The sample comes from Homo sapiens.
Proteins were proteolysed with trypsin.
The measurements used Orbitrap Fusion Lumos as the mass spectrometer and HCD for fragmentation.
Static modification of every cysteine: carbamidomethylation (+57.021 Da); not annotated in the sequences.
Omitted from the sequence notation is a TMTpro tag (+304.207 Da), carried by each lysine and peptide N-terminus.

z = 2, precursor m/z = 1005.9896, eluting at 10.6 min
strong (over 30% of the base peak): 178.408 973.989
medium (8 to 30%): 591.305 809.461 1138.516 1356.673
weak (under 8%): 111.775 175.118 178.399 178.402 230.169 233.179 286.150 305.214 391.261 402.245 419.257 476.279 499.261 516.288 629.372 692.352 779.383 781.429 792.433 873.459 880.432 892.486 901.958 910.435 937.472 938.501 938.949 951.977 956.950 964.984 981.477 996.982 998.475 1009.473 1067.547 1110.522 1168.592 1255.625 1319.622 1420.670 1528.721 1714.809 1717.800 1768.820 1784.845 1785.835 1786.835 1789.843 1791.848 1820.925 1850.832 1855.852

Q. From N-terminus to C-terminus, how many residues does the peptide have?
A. 15 residues long.

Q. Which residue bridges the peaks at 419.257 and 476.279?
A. A difference of 57.022 is observed; it matches glycine (G), residue mass 57.021.

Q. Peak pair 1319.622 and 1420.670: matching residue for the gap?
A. They sit 101.048 apart, and that matches threonine (T) (residue mass 101.048).

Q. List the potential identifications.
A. NGDTSTEEPM(ox)LNVQR (0.99)

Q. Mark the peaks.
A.
y1: 175.118
y3: 402.245
y4: 516.288
y5: 629.372
y7: 873.459
y11: 1319.622
y12: 1420.670
b1: 419.257
b2: 476.279
b3: 591.305
b4: 692.352
b5: 779.383
b6: 880.432
b7: 1009.473
b8: 1138.516
y2-NH3: 286.150
y4-NH3: 499.261
y7-CH4SO: 809.461
y8-CH4SO: 938.501
y9-CH4SO: 1067.547
y10-CH4SO: 1168.592
y11-CH4SO: 1255.625
y12-CH4SO: 1356.673
y14-CH4SO: 1528.721
a1: 391.261
a7: 981.477
a8: 1110.522
precursor-CH4SO^2: 973.989
precursor-H2O^2: 996.982
tag ion: 305.214